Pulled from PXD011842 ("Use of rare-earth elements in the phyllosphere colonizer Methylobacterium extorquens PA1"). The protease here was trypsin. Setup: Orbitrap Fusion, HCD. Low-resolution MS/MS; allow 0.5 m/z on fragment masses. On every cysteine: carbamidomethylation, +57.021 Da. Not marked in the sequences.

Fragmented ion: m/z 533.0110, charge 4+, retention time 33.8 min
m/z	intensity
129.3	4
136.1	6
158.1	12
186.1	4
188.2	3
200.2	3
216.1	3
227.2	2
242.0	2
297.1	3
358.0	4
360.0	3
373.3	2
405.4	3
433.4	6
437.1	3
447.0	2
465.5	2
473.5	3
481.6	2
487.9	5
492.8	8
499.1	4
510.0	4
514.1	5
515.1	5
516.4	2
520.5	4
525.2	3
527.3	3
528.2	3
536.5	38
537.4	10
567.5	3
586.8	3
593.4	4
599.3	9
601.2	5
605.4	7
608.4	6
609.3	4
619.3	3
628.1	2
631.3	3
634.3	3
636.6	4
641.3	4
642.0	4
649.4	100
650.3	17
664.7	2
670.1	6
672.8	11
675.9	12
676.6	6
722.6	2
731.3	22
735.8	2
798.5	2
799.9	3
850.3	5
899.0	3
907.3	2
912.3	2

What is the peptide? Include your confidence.
1. NAMNTHYPEPTRIESVNR [very strong, 99%]

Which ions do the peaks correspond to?
imm Y (136.1), a2 or y1-NH3 (158.1), b2 (186.1), y9++ (536.5), y15-H2O+++ or y15-NH3+++ (599.3), y11++ (649.4), y17+++ (672.8), y12++ (731.3)